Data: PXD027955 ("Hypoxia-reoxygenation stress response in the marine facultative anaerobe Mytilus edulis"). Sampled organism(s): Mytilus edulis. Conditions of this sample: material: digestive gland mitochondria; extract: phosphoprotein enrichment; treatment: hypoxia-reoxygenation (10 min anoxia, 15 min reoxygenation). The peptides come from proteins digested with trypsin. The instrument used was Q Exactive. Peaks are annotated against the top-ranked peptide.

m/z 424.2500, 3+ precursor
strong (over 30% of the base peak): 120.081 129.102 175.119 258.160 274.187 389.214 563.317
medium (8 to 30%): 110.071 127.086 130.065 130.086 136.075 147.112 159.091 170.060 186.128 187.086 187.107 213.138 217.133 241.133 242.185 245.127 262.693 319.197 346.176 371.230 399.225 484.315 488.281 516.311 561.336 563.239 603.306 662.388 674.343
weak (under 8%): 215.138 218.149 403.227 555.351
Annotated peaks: 175.119 y1, 242.185 b2, 274.187 y2, 371.230 b3, 389.214 y3, 399.225 int(LADV), 484.315 b4, 488.281 y4, 603.306 y5, 674.343 y6
Candidates: {"IKEILADVDVR": "confident"}
Molecular formula: C56H99N15O18
Calculated mass: 1269.7293 Da
Precursor error: -0.8 ppm
Intensity explained: 38%
Backbone bonds with an ion: 9 of 10
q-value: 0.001
Protein: PPM1B (MEDL_4561, A0A8S3Q2U8)
Residues: 323-333
Order taken from the database: I1-K2